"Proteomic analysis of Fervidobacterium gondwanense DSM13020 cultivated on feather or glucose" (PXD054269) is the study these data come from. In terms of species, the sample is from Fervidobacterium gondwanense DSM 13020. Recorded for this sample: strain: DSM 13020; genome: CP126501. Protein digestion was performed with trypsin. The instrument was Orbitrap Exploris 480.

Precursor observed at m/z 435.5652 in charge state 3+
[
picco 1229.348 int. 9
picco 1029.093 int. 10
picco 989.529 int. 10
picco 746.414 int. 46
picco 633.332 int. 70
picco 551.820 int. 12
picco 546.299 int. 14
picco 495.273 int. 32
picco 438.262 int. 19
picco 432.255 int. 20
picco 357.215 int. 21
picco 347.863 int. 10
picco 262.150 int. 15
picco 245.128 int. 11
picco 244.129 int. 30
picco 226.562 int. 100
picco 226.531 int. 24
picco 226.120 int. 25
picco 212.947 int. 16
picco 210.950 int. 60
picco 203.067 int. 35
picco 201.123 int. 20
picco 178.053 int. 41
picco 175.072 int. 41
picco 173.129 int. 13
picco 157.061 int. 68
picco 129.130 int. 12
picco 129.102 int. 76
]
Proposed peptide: SDIDKISNGLSR
Confidence: 99%
Modified residues: none; Precursor error: +0.4 ppm; Cleavages seen: 7 of 11; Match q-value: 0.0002
Fragment assignments: 175.072 a2, 203.067 b2, 262.150 y2, 357.215 internal IDK, 432.255 y4, 495.273 y9(2+), 546.299 y5, 633.332 y6, 746.414 y7, 989.529 y9